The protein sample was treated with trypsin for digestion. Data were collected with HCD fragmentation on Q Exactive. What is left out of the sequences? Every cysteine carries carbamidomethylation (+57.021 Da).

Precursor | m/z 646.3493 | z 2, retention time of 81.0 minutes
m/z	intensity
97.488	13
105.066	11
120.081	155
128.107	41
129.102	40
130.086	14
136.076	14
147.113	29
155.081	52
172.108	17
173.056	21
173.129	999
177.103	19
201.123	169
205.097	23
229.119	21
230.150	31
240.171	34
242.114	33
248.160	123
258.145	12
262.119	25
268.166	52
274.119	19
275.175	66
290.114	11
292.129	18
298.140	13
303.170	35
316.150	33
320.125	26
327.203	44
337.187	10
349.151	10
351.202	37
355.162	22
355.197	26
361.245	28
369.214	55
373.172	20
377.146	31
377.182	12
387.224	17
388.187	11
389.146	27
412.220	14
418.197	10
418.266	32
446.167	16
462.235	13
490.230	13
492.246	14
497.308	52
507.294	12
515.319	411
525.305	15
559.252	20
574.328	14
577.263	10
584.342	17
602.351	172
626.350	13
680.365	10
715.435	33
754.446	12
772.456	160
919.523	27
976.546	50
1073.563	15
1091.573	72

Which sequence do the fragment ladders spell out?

Neutral mass 1290.684 Da (precursor m/z 646.3493, 2+).

The y series goes from the C-terminus, and its starting value is water plus a proton (19.018):
y1 147.113: +128.095 = K
y2 248.160: +101.047 = T
y3 361.245: +113.085 = L/I
y4 418.266: +57.021 = G
y5 515.319: +97.053 = P
y6 602.351: +87.032 = S
y7 715.435: +113.084 = L/I
y8 772.456: +57.021 = G
y9 919.523: +147.067 = F
y10 976.546: +57.023 = G
y11 1091.573: +115.027 = D
Between the last y ion and the whole peptide (MH+): 200.12 = possibly L/I + S, or T + V

From the N-terminus, the b series, with one proton (1.007) as its origin:
b2 201.123: +200.116 = possibly L/I + S, or T + V
b3 316.150: +115.027 = D
b4 373.172: +57.022 = G
b6 577.263: +204.091 = possibly F + G

The steps fix <200.116>DGFGLSPGLTK, where a mass stands for residues that they leave open. Each L may be isoleucine.

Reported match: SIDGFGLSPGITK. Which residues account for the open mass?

SI weighs 200.116, for the gap of 200.116.
Its calculated mass is 1290.682 Da, and the precursor gives 1290.684.

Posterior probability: 99%
Identified fragments:
  120.081 immonium F
  129.102 y1-H2O
  130.086 y1-NH3
  147.113 y1
  155.081 PG internal
  173.056 DG internal
  173.129 a2
  177.103 GF-CO internal
  201.123 b2
  205.097 GF internal
  229.119 ID internal
  230.150 y2-H2O
  242.114 SPG internal
  248.160 y2
  258.145 GLS internal
  262.119 GFG internal
  268.166 PGI internal
  298.140 b3-H2O
  316.150 b3
  320.125 DGF internal
  355.162 b4-H2O
  355.197 GLSP internal
  361.245 y3
  369.214 PGIT internal
  373.172 b4
  377.146 DGFG internal
  418.266 y4
  497.308 y5-H2O
  515.319 y5
  559.252 b6-H2O
  577.263 b6
  584.342 y6-H2O
  602.351 y6
  715.435 y7
  754.446 y8-H2O
  772.456 y8
  919.523 y9
  976.546 y10
  1073.563 y11-H2O
  1091.573 y11